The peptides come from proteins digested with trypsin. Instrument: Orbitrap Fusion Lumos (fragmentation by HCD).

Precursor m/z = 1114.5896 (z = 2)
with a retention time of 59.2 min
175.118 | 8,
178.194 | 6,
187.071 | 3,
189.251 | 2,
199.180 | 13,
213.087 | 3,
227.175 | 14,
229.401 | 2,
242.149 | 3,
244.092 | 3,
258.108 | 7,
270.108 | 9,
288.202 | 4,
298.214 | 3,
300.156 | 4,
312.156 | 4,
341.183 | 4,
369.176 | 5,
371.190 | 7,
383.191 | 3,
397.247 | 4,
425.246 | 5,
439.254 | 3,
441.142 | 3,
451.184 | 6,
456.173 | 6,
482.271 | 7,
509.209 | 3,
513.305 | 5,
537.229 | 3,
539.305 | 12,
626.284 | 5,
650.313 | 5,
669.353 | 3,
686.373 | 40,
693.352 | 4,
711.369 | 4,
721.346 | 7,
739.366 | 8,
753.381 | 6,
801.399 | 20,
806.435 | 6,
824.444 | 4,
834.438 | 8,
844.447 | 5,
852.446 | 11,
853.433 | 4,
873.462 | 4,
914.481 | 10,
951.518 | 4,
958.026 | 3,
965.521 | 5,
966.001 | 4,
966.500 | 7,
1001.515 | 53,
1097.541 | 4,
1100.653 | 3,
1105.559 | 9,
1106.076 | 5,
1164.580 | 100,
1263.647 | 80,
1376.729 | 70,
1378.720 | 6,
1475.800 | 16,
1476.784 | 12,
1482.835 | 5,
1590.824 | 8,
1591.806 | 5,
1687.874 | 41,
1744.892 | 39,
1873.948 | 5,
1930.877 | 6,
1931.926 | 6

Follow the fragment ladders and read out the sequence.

The precursor ion at m/z 1114.5896 carries charge 2+, so its neutral mass is 2227.165 Da.

y ions read from the C-terminal end; the starting point is water plus a proton (19.018):
y1 175.118: +156.100 = R
y2 288.202: +113.084 = L/I
y? 539.305: +251.103 = perhaps H + N (order unknown)
y? 686.373: +147.068 = F
y? 801.399: +115.026 = D
y? 914.481: +113.082 = L/I
y? 1001.515: +87.034 = S
y? 1164.580: +163.065 = Y
y? 1263.647: +99.067 = V
y? 1376.729: +113.082 = L/I
y? 1475.800: +99.071 = V
y? 1590.824: +115.024 = D
y? 1687.874: +97.050 = P
y? 1744.892: +57.018 = G
y? 1873.948: +129.056 = E
End of the y ladder to MH+: 354.22 = residues left unassigned

Series: b; read from: N-terminus; start: a proton (1.007):
b2 227.175: +226.168 = possibly L/I + L/I
b3 298.214: +71.039 = A
b? 753.381: +455.167 = residues left unassigned
b? 852.446: +99.065 = V
b? 965.521: +113.075 = L/I

Joining the ladders at b 298.214 and y 1873.948: 57.02 = G

Sequence with mass gaps: [226.168 Da]AGEGPDVLVYSLDF[251.103 Da]LR. L = Leu or Ile.

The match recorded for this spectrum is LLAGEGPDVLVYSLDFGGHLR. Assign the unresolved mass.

226.168 Da is LL, whose residues add up to 226.168.
251.103 Da is GGH, whose residues add up to 251.102.
Peptide mass: 2227.164 Da (calculated).

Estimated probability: 0.99
Ion assignments: y_1 175.12, internal-GE 187.07, a_2 199.18, internal-PD 213.09, b_2 227.18, internal-LAG 242.15, internal-GEG 244.09, internal-AGE 258.11, internal-GPD 270.11, y_2 288.20, b_3 298.21, internal-PDV 312.16, internal-GPDV 369.18, internal-LAGE 371.19, y_5 539.31, y_6-NH3 669.35, y_6 686.37, b_8 753.38, y_7 801.40, b_9-H2O 834.44, y_15++ 844.45, b_9 852.45, y_8 914.48, b_10 965.52, y_9 1001.52, p-NH3++ 1106.08, y_10 1164.58, y_11 1263.65, y_12 1376.73, y_13 1475.80, y_14 1590.82, y_15 1687.87, y_16 1744.89, y_17 1873.95